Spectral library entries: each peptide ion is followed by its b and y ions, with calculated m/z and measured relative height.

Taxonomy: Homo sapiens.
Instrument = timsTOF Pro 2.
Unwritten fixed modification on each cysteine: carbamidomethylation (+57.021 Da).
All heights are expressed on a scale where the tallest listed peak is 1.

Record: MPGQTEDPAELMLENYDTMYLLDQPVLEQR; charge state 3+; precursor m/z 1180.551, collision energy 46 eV
[303.178, 1.00] <y2>; [432.220, 0.96] <y3>; [414.181, 0.67] <b4>; [644.271, 0.62] <b6>; [741.425, 0.60] <y6>; [759.298, 0.52] <b7>; [545.304, 0.50] <y4>; [1056.430, 0.23] <b10>; [1210.679, 0.19] <y10>

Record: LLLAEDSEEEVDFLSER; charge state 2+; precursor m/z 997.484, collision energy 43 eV
[651.346, 1.00] <y5>; [391.194, 0.91] <y3>; [340.259, 0.72] <b3>; [504.278, 0.60] <y4>; [540.339, 0.56] <b5>; [411.297, 0.49] <b4>; [655.366, 0.49] <b6>; [766.373, 0.49] <y6>; [1000.483, 0.41] <b9>; [227.175, 0.35] <b2>
[1343.621, 0.35] <b12>; [742.398, 0.30] <b7>; [865.441, 0.29] <y7>; [871.441, 0.27] <b8>; [994.484, 0.24] <y8>; [1123.527, 0.12] <y9>

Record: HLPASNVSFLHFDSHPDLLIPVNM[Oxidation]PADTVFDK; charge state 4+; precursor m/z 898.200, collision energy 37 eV
[251.150, 1.00] <b2>; [675.324, 0.81] <y12 2+>; [1039.476, 0.80] <y9>; [577.263, 0.74] <y10 2+>; [1121.076, 0.62] <b20 2+>; [892.441, 0.58] <y8>; [1064.534, 0.31] <b19 2+>; [506.272, 0.14] <b5>; [609.324, 0.14] <y5>

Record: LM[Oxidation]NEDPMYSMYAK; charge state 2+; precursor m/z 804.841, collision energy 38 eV
[990.442, 1.00] <y8>; [762.349, 0.77] <y6>; [504.212, 0.74] <b4>; [375.170, 0.68] <b3>; [893.390, 0.65] <y7>; [512.254, 0.58] <y4>; [716.292, 0.58] <b6>; [1010.396, 0.58] <b8>; [1234.512, 0.44] <y10>; [261.127, 0.42] <b2>
[847.332, 0.38] <b7>; [599.286, 0.35] <y5>; [1105.469, 0.33] <y9>; [381.213, 0.17] <y3>; [619.239, 0.15] <b5>

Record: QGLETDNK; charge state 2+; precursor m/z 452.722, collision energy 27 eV
[261.156, 1.00] <y2>; [477.230, 0.97] <y4>; [606.273, 0.72] <y5>; [776.378, 0.68] <y7>; [428.214, 0.47] <b4>; [719.357, 0.37] <y6>; [376.183, 0.25] <y3>

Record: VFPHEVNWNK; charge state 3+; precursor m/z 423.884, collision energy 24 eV
[585.788, 1.00] <y9 2+>; [512.254, 0.99] <y8 2+>; [561.278, 0.79] <y4>; [463.728, 0.63] <y7 2+>; [610.298, 0.53] <b5>; [789.389, 0.32] <y6>; [926.448, 0.15] <y7>

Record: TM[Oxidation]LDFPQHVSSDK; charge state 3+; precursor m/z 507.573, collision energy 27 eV
[436.204, 1.00] <y4>; [249.090, 0.92] <b2>; [449.225, 0.87] <y8 2+>; [400.698, 0.84] <y7 2+>; [636.815, 0.84] <y11 2+>; [1044.511, 0.75] <y9>; [349.172, 0.60] <y3>; [580.273, 0.57] <y10 2+>; [535.272, 0.52] <y5>; [477.201, 0.36] <b4>
[522.759, 0.35] <y9 2+>; [897.442, 0.35] <y8>; [624.270, 0.32] <b5>; [672.331, 0.31] <y6>; [800.390, 0.17] <y7>; [849.381, 0.15] <b7>